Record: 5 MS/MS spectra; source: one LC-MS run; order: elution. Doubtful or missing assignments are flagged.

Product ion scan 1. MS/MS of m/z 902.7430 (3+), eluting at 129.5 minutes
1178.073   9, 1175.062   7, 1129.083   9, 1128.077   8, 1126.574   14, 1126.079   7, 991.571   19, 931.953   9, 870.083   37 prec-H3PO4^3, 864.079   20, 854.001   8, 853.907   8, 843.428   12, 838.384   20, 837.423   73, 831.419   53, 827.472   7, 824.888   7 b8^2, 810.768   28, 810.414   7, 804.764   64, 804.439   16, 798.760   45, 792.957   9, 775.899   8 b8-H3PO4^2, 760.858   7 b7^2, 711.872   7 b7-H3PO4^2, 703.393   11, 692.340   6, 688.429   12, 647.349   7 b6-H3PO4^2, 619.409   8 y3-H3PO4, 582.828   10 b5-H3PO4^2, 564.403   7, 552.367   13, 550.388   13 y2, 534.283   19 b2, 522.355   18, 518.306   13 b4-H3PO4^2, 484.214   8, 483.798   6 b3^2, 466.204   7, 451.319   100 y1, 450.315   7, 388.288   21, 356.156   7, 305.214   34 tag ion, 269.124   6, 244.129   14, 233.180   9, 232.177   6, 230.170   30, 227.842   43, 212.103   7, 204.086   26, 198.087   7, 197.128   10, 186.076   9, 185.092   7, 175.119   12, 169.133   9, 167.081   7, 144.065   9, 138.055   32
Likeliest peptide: [TMTpro]-NDK[TMTpro]S[Phospho]EEEQSSS[Phospho]S[Phospho]VK[TMTpro] - 0.35; [TMTpro]-NDK[TMTpro]S[Phospho]EEEQSS[Phospho]SS[Phospho]VK[TMTpro] - 0.30; [TMTpro]-NDK[TMTpro]S[Phospho]EEEQS[Phospho]SSS[Phospho]VK[TMTpro] - 0.15; [TMTpro]-NDK[TMTpro]S[Phospho]EEEQSS[Phospho]S[Phospho]SVK[TMTpro] - 0.05
The site of the modification is ambiguous.
Protein match: Heterogeneous nuclear ribonucleoproteins C1/C2 (HNRNPC, P07910)

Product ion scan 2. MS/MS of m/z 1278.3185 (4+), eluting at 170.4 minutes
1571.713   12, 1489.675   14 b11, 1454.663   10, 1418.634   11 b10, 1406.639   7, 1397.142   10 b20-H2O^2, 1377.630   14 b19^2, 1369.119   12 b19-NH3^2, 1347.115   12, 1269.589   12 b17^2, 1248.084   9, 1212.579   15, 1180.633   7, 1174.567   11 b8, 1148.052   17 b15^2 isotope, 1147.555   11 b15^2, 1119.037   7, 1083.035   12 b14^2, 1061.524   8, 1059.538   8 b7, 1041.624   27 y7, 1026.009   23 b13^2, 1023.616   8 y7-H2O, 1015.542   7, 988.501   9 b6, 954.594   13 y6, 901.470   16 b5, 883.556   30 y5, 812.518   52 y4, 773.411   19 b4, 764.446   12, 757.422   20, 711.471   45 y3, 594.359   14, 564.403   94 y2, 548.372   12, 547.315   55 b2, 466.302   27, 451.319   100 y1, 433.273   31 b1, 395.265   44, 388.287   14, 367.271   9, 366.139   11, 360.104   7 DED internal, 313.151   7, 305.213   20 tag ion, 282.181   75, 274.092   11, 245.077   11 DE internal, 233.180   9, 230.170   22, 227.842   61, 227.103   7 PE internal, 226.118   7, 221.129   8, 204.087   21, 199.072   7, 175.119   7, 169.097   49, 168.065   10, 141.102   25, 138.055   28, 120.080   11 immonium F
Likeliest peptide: [TMTpro]-QNPEQSADEDAEK[TMTpro]NEEDSEGSS[Phospho]DEDEDEDGVSAATFLK[TMTpro] selected as M+1 - 0.45; [TMTpro]-QNPEQSADEDAEK[TMTpro]NEEDSEGS[Phospho]SDEDEDEDGVSAATFLK[TMTpro] selected as M+1 - 0.35; [TMTpro]-QNPEQSADEDAEK[TMTpro]NEEDS[Phospho]EGSSDEDEDEDGVSAATFLK[TMTpro] selected as M+1 - 0.10
The site of the modification is ambiguous.

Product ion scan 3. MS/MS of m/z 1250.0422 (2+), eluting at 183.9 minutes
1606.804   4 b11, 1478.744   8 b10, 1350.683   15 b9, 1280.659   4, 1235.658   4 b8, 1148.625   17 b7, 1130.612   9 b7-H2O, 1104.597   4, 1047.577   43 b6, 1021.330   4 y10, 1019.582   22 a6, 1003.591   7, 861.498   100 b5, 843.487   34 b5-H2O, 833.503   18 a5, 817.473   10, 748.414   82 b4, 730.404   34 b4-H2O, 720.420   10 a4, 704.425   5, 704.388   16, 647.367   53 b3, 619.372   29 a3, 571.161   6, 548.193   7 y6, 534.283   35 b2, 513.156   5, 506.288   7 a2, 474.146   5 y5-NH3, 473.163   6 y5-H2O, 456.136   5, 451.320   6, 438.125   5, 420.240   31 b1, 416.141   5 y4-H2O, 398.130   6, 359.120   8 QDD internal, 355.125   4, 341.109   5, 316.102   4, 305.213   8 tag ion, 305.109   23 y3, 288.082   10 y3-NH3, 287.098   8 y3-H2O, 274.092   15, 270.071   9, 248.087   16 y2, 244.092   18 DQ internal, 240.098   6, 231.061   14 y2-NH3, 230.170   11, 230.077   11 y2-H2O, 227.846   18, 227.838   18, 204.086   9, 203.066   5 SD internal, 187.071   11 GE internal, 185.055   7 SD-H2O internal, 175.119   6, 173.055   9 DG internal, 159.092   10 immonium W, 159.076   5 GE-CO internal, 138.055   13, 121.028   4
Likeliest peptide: [TMTpro]-DNLTLWTSDQQDDDGGEGNN[Deamidated] - 0.75; [TMTpro]-DNLTLWTSDQQDDDGGEGN[Deamidated]N - 0.25
The site of the modification is ambiguous.
Protein match: 14-3-3 protein gamma (YWHAG, P61981)

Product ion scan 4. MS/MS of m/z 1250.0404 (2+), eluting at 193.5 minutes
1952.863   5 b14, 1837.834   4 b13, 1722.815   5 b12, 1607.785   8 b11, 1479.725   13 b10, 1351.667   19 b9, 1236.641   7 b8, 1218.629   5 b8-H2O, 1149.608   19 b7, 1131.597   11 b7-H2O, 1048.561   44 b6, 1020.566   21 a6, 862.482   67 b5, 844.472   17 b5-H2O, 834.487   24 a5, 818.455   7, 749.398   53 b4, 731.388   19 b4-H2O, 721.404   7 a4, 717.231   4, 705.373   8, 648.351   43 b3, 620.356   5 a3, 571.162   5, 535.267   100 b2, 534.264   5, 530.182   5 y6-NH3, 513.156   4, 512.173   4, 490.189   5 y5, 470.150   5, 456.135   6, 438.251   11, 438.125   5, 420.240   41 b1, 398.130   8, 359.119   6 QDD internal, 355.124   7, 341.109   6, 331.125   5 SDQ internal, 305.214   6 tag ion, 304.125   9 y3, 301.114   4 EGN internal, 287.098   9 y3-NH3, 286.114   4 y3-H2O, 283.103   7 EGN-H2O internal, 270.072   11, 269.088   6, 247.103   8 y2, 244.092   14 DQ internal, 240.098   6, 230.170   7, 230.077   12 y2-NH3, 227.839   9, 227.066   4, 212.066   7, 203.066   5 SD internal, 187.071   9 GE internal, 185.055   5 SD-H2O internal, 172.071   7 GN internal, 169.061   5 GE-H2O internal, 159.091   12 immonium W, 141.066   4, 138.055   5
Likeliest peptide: [TMTpro]-DN[Deamidated]LTLWTSDQQDDDGGEGNN - 0.99
Modifications: a TMTpro tag on the N-terminus and deamidation on N2; Calculated mass: 2498.0642 Da; Mass error: +0.8 ppm; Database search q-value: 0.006; Protein match: 14-3-3 protein gamma (YWHAG, P61981); Order not shown by the fragments: G16-E17

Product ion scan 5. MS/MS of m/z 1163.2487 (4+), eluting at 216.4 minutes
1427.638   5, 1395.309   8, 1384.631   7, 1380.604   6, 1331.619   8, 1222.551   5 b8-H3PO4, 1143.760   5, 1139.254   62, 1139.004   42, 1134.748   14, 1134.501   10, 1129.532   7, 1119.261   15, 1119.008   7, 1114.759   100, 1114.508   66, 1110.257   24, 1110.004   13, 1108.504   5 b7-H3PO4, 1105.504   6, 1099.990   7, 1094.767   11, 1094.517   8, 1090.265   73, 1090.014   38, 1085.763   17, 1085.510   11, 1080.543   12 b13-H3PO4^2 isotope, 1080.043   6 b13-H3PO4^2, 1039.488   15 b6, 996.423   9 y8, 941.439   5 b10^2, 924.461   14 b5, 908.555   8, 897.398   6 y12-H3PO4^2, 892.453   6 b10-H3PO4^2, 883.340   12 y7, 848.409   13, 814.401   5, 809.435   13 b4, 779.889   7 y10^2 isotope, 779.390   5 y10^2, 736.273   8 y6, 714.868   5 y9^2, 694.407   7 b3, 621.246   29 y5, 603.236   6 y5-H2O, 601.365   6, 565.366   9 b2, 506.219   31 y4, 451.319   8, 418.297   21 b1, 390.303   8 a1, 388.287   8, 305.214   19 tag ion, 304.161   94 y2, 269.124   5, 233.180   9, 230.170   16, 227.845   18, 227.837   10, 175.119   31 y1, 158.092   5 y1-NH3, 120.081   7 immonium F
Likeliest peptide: [TMTpro]-LFEDDDS[Phospho]NEK[TMTpro]LFDEEEDS[Phospho]S[Phospho]EK[TMTpro]LFDDSDER - 0.95
Modifications: a TMTpro tag on the N-terminus, phosphorylation on S7, a TMTpro tag on K10, phosphorylation on S18, phosphorylation on S19 and a TMTpro tag on K21; Calculated mass: 4648.9642 Da; Mass error: +0.3 ppm; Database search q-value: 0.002; Protein match: 17S U2 SnRNP complex component HTATSF1 (HTATSF1, O43719); Order not shown by the fragments: S7-K10, L11-S19, S26-D27

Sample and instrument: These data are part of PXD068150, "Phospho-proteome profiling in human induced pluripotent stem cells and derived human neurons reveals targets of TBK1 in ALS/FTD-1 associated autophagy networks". Organism of origin: Homo sapiens. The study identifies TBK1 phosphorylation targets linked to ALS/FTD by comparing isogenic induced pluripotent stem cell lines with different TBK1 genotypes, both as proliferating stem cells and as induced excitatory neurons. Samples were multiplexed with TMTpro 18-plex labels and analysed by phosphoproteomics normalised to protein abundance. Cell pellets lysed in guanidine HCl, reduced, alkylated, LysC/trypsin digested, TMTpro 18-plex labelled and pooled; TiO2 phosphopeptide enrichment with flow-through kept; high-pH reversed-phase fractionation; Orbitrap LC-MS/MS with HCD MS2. Conditions of this sample: method: TMTpro 18-plex, Orbitrap HCD MS2. Protein digestion was performed with trypsin. Fragmentation method: HCD.